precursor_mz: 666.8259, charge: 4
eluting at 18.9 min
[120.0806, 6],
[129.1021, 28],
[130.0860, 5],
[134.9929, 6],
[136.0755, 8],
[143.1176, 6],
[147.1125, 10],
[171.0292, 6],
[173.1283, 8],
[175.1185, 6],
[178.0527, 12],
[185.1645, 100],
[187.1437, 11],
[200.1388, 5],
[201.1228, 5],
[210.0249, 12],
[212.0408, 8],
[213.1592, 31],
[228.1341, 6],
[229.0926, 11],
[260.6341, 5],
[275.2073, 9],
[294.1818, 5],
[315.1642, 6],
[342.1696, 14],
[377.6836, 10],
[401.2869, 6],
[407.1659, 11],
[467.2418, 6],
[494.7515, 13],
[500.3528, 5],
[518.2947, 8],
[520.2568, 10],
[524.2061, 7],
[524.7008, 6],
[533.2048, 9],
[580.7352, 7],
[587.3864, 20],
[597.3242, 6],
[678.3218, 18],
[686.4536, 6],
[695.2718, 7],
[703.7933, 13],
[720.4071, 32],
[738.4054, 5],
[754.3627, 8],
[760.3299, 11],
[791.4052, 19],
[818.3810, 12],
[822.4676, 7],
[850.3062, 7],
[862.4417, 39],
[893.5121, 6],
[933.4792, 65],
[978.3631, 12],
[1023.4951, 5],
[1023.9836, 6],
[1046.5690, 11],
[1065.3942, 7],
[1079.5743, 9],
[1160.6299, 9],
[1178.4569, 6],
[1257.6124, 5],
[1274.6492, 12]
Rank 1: VLGPDHPDC(cam)AQSLNNLAALC(cam)NEKK
Estimated confidence: near certain, 99%
Close rivals: none
Modified residues: carbamidomethylation on C9 and carbamidomethylation on C20 | Elemental formula: C111H182N34O38S2 | Error: -1.9 ppm | Explained intensity: 54% | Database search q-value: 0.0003 | Observed mass: 2663.274 Da
Assignments: 147.1125 y1+, 275.2073 y2+, 518.2947 y4+, 678.3218 y5+, 791.4052 y6+, 862.4417 y7+, 933.4792 y8+, 467.2418 y8++, 1046.5690 y9+, 1274.6492 y11+, 1023.4951 y18++, 213.1592 b2+, 129.1021 y1-H2O+, 130.0860 y1-NH3+, 1257.6124 y11-NH3+, 185.1645 a2+, 173.1283 internal SL-CO, 200.1388 internal LN-CO, 201.1228 internal SL, 228.1341 internal LN, 229.0926 internal NN, 315.1642 internal SLN, 407.1659 internal GPDH

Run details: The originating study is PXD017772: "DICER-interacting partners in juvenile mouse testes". Sample from Mus musculus. Peptides were produced with trypsin as the protease. These are HCD spectra acquired on Q Exactive HF-X.